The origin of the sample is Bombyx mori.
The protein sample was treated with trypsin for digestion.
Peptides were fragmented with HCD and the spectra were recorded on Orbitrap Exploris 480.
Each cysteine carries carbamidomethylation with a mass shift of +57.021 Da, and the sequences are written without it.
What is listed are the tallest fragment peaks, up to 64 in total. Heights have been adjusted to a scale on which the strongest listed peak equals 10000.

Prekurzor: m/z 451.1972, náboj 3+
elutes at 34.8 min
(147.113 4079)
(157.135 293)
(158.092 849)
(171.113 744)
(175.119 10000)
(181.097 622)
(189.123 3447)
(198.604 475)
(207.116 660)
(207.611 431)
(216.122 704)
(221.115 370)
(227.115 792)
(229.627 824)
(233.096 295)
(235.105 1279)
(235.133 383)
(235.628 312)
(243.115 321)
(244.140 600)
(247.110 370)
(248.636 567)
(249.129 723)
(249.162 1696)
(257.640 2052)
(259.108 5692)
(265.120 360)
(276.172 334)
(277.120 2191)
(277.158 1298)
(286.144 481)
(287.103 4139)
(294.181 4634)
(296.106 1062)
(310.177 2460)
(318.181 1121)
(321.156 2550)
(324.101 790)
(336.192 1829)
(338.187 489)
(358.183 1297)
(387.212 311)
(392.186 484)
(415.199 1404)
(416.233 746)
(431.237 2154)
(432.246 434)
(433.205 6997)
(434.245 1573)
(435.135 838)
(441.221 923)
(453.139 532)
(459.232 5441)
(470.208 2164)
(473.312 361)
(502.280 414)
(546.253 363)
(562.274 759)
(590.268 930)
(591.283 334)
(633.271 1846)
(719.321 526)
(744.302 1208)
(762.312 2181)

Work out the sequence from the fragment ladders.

The uncharged mass of the precursor at m/z 451.1972 (3+) is 1350.570 Da.

y fragments, read from the C-terminus, starting with one water and one proton (19.018):
y1 147.113: +128.095 = K
y2 310.177: +163.064 = Y
y3 470.208: +160.031 = C(+57.02)
y4 633.271: +163.063 = Y
y5 762.312: +129.041 = E
From the last y ion to the whole peptide (MH+): 589.27 = an unassigned stretch

b series, read from the N-terminus, beginning at a proton (1.007):
b2 244.140: +243.133 = a gap that could be D + K, or R + S
b3 358.183: +114.043 = N
b4 459.232: +101.049 = T
b5 590.268: +131.036 = M
b6 719.321: +129.053 = E

These steps get as far as [gap 243.133]NTMEYCYK, leaving the gaps open.

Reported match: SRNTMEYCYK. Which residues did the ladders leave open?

Gap 243.133 -> SR (243.133)
The whole peptide comes to 1350.570 Da, against 1350.570 measured.

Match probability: 0.99
Peak assignments: y1 (147.11) | y2 (310.18) | y3 (470.21) | y4 (633.27) | y5 (762.31) | b2 (244.14) | b3 (358.18) | b4 (459.23) | b5 (590.27) | b6 (719.32) | y5-H2O (744.30) | b2-NH3 (227.12) | b4-H2O (441.22) | b4-H2O^2+ (221.12) | a4 (431.24) | a5 (562.27)